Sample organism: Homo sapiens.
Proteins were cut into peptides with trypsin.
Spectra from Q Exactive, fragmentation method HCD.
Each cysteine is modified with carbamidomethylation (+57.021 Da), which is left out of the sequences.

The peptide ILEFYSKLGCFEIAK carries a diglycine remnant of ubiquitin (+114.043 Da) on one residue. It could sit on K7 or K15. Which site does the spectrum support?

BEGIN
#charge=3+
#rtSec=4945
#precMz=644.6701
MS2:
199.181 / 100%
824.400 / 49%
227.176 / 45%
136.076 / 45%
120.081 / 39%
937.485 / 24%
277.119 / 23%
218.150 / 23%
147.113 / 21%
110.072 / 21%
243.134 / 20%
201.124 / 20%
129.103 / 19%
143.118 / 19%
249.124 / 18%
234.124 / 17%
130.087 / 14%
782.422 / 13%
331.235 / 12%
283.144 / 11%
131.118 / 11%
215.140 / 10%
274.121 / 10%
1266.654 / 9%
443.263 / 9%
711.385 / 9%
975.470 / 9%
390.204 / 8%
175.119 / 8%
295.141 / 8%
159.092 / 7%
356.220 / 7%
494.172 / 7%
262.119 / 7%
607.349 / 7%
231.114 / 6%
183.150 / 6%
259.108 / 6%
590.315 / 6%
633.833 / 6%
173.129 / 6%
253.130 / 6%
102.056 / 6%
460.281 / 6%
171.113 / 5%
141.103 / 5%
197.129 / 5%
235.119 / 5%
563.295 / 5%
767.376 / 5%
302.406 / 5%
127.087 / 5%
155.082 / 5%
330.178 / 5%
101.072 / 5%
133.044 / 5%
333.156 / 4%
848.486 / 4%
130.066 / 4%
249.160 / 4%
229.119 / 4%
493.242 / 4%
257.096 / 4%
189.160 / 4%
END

Evidence: y2 at 218.150, y7 at 824.400 and y8 at 937.485. Fits K7. Does not fit K15. With the modification at K7, the peptide reads ILEFYSK[GG]LGCFEIAK.

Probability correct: 99%
What each peak is:
a2	199.181
y7	824.400
b2	227.176
Imm-Y	136.076
Imm-F	120.081
y8	937.485
internal EF	277.119
y2	218.150
y1	147.113
internal LE	243.134
y2-NH3	201.124
y1-H2O	129.103
internal LG-CO	143.118
internal EF-CO	249.124
y1-NH3	130.087
y3	331.235
internal LE-CO	215.140
y10	1266.654
internal SK[GG]L	443.263
internal LEF	390.204
b3	356.220
internal GCFE	494.172
y5	607.349
internal EF-H2O	259.108
y9++	590.315
y10++	633.833
Imm-E	102.056
y4	460.281
internal LG	171.113
y6	767.376
internal SK[GG]	330.178
Imm-C(cam)	133.044
internal YSK[GG]	493.242